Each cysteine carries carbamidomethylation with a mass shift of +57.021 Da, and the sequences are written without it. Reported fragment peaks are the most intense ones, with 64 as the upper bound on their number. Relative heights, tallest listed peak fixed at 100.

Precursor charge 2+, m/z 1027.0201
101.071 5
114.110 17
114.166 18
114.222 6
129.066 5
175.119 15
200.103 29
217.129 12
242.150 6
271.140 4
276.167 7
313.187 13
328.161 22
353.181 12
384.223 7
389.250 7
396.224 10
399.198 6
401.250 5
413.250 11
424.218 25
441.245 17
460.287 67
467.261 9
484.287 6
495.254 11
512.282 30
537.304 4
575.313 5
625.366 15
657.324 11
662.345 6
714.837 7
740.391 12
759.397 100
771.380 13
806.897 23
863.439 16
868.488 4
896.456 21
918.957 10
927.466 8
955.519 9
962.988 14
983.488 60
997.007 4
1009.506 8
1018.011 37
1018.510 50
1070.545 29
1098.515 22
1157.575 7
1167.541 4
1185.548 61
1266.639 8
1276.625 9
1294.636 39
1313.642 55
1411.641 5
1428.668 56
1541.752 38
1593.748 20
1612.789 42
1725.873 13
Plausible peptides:
- GAAQLALDKSDSHPSDALTR | 99%
PTMs: none | Formula: C85H141N27O32 | Precursor mass error: +1.0 ppm | Matched intensity: 91% | Backbone bonds with an ion: 18 of 19 | Observed mass: 2052.026 Da | Cleavage: one end was not made by the enzyme
Annotated peaks: 759.397 y7, 460.287 y4, 1185.548 y11, 983.488 y9, 1428.668 y13, 1313.642 y12, 1018.510 precursor-NH3^2, 1612.789 y15, 1294.636 b13, 1541.752 y14, 1018.011 precursor-H2O^2, 512.282 b6, 200.103 b3, 1070.545 b11, 424.218 b5-NH3, 806.897 y15^2, 328.161 b4, 1098.515 y10, 896.456 y8, 1593.748 b16, 441.245 b5, 863.439 y16^2, 625.366 b7, 175.119 y1, 962.988 y18^2, 313.187 internal AQL, 771.380 y14^2, 1725.873 y16, 740.391 b8, 413.250 a5, 657.324 y12^2, 495.254 b6-NH3, 918.957 y17-NH3^2, 955.519 b10, 1276.625 b13-H2O, 1266.639 a13, 927.466 y17^2, 276.167 y2, 1157.575 b12, 384.223 internal AAQL, 714.837 y13^2, 389.250 y3, 484.287 a6, 662.345 y6, 242.150 internal QL, 575.313 y5, 129.066 b2, 101.071 a2, 1411.641 y13-NH3, 1167.541 y11-H2O, 868.488 b9, 271.140 internal AAQ

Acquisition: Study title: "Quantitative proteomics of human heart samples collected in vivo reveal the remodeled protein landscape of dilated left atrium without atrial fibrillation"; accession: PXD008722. The material is from Homo sapiens. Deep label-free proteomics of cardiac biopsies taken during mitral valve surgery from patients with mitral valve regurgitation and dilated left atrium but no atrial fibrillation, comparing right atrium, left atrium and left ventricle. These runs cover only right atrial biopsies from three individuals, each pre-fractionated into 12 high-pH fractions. Experimental condition: material: right atrium biopsy; clinical group: mitral valve regurgitation; fraction: 4. Protease for the digest: trypsin. Data were collected with HCD fragmentation on Q Exactive.